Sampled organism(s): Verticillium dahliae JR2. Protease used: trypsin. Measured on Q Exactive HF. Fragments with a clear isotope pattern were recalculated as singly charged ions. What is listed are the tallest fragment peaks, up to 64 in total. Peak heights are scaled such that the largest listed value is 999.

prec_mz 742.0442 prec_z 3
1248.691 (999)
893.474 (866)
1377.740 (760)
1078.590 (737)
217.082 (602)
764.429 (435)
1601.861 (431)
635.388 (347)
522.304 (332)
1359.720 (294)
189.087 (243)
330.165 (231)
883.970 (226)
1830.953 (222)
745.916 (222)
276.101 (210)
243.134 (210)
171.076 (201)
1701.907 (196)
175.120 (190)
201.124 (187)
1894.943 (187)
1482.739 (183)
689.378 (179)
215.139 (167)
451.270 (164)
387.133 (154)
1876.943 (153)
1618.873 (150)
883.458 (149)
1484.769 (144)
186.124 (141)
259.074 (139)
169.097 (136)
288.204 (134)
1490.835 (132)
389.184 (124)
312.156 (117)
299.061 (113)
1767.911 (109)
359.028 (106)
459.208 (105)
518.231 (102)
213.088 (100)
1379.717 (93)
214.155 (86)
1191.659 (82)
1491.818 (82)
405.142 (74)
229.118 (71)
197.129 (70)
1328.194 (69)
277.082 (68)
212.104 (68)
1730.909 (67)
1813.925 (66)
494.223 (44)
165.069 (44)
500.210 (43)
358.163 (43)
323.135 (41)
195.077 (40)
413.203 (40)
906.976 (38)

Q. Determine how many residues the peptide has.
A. Residues: 18.

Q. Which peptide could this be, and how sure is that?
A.
- TDLEM[Oxidation]QIEGLK[Carbamidomethyl]EELAYLR (90%)

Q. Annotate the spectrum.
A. 175.120 -> y1; 288.204 -> y2; 451.270 -> y3; 522.304 -> y4; 635.388 -> y5; 764.429 -> y6; 893.474 -> y7; 1078.590 -> y8; 1191.659 -> y9; 1248.691 -> y10; 1377.740 -> y11; 689.378 -> y11^2; 1490.835 -> y12; 745.916 -> y12^2; 1618.873 -> y13; 883.458 -> y14^2; 1894.943 -> y15; 217.082 -> b2; 330.165 -> b3; 459.208 -> b4; 1359.720 -> y11-H2O; 1601.861 -> y13-NH3; 1701.907 -> y14-CH4SO; 1830.953 -> y15-CH4SO; 1876.943 -> y15-H2O; 312.156 -> b3-H2O; 189.087 -> a2; 201.124 -> int DL-CO; 215.139 -> int LE-CO; 229.118 -> int DL; 243.134 -> int LE; 276.101 -> int M[Oxidation]Q; 358.163 -> int DLE; 387.133 -> int EM[Oxidation]Q-H2O; 389.184 -> int M[Oxidation]QI; 405.142 -> int EM[Oxidation]Q; 518.231 -> int LEM[Oxidation]Q

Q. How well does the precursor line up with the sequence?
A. m/z calculated: 742.0437. Resulting error: +0.7 ppm.

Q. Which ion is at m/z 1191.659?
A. m/z 1191.659 is identified as y9, representing the last 9 residues (LKEELAYLR), charge 1+.

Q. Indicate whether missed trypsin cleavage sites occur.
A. There are none.